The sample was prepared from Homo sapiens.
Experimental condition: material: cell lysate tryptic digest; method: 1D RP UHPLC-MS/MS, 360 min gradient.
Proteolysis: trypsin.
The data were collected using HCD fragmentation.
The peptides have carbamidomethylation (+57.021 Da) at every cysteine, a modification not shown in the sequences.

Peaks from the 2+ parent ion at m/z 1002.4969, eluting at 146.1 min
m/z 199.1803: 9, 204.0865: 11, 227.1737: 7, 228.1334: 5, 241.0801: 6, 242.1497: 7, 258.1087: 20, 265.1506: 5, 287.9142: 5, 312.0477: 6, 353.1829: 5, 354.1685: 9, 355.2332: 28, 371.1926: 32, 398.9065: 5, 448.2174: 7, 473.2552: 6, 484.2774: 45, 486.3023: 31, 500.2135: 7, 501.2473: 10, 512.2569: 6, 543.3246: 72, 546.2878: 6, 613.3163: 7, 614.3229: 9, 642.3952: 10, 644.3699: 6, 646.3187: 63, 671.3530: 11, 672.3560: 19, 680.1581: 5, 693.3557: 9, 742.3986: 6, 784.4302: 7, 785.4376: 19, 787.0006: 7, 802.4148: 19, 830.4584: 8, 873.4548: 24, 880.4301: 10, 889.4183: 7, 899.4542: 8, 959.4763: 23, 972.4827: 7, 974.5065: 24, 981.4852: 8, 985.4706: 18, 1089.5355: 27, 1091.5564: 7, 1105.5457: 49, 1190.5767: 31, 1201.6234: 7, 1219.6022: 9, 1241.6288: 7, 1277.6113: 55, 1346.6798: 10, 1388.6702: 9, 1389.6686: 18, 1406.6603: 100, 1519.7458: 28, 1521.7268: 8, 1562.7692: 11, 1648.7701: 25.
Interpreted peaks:
mz,ion
486.3023,y4
543.3246,y5 +G
642.3952,y6 +V
802.4148,y7 +C
873.4548,y8 +A
974.5065,y9 +T
1089.5355,y10 +D
1190.5767,y11 +T
1277.6113,y12 +S
1406.6603,y13 +E
1519.7458,y14 +I
1648.7701,y15 +E
227.1737,b2 +IL
355.2332,b3 +Q
484.2774,b4 +E
1388.6702,y13-H2O
199.1803,a2
242.1497,int(LQ)
258.1087,int(QE)
353.1829,int(LQE-H2O)
371.1926,int(LQE)
1389.6686,y13-H2O isotope
Proposed sequence: ILQEIESTDTACVGPTLR isolated at M+1 (confidence 90%)
Modifications: only the fixed ones | Elemental formula: C84H143N23O31S | Calculated mass: 2002.0041 Da | Backbone bonds with an ion: 13 of 17 | Protein: Exocyst complex component 6 (EXOC6, Q8TAG9) | Neutral mass: 2002.979 Da (M+1 peak) | Residues whose order the peaks leave open: P15-R18